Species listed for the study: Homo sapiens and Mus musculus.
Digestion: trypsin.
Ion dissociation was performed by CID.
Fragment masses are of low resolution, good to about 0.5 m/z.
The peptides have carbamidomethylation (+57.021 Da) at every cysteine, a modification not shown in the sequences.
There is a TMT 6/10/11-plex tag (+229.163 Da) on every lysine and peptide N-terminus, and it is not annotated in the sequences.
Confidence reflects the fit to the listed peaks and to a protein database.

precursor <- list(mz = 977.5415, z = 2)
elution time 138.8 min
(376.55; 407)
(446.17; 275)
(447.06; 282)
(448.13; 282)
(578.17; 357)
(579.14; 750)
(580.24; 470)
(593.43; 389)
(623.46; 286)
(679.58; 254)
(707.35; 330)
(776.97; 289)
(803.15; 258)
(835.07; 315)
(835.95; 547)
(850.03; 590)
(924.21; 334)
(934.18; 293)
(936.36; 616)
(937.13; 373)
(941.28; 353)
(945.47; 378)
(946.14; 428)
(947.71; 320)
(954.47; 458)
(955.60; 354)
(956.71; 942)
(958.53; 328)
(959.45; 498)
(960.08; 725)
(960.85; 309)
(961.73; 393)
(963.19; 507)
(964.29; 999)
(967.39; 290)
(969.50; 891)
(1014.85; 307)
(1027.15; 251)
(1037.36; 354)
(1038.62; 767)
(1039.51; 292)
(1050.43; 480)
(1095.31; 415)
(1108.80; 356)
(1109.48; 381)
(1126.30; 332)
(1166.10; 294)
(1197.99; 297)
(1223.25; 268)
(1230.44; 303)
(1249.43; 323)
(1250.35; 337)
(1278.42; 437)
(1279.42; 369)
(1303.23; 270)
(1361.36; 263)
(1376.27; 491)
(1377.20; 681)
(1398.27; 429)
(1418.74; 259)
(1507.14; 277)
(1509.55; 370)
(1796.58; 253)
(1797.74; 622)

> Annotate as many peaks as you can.
447.06 y_2 +AK | 578.17 y_3 +M | 446.17 b_2 +SE | 593.43 b_3 +F | 1050.43 b_7 | 945.47 b_6-H2O

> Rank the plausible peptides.
SEFLQESNLVMAK 95%

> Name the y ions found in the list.
y2 and y3.